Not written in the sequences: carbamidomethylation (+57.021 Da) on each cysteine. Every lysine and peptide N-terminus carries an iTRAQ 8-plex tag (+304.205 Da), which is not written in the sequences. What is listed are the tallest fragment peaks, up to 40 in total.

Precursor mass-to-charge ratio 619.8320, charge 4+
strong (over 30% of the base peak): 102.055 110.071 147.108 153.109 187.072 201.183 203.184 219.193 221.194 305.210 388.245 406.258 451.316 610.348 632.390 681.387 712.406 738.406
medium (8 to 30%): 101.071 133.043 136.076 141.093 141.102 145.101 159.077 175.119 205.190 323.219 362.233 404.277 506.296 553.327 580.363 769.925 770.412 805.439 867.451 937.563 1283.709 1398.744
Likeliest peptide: TFGAGEADCGLRPLFEK
Assignment confidence: secure
Elemental formula: C96[13C]14H174N28[15N]2O32S | Monoisotopic mass: 2475.3042 Da | Mass error: -2.1 ppm | Share of listed intensity explained: 44% | Bonds covered: 12 of 16 | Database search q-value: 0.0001
Fragment matches: 102.055 immonium E, 133.043 immonium C(cam), 305.210 intact tag, 406.258 b1, 451.316 y1, 553.327 b2, 580.363 y2, 610.348 b3, 632.390 y8²⁺, 681.387 b4, 712.406 y9²⁺, 738.406 b5, 769.925 y10²⁺, 805.439 y11²⁺, 867.451 b6, 937.563 y5

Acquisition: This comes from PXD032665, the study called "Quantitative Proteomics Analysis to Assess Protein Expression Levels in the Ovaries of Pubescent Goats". Source species: Capra hircus. Experimental condition: strain: Anhui white goat; material: ovary; itraq mix: prepubertal and pubertal ovaries. The sample was digested using trypsin. Note that the instrument was Q Exactive HF.